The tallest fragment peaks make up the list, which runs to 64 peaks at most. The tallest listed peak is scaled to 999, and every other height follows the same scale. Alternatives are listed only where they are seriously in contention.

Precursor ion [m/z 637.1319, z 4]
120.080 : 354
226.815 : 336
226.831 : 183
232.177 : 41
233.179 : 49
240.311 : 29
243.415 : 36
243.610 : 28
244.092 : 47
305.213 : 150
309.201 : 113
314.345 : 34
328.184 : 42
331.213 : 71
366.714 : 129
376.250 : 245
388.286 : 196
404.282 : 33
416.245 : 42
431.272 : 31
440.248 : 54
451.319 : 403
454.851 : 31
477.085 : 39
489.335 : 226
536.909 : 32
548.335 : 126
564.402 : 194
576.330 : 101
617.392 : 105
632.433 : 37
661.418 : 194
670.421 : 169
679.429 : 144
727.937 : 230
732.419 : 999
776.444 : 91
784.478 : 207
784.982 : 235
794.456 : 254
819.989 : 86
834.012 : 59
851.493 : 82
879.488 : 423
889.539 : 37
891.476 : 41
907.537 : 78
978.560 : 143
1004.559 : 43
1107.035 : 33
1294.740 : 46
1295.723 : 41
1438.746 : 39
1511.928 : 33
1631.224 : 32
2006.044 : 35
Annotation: imm F = 120.080; int. QD = 244.092; intact tag = 305.213; int. VID = 328.184; y3-H2O++ = 331.213; b1+ = 376.250; y1+ = 451.319; b2+ = 489.335; int. DK(+304.21) = 548.335; y2+ = 564.402; b3+ = 617.392; y3-H2O+ = 661.418; y6++ = 670.421; y3+ = 679.429; y7++ = 727.937; b4+ = 732.419; y4-H2O+ = 776.444; y8++ = 784.478; y8++ 13C = 784.982; y4+ = 794.456; b9++ = 819.989; y9++ = 834.012; a5+ = 851.493; b5+ = 879.488; y5+ = 907.537; b6+ = 978.560
Ranking:
1) (+304.21)-ALQDFVIDK(+304.21)IDDLK(+304.21): 0.99
Chemical formula: C98[13C]21H196N20[15N]6O33
Explained intensity: 73%
Backbone bonds with an ion: 13 of 13
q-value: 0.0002

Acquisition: The proteins were cleaved with trypsin. Recorded on Orbitrap Fusion Lumos.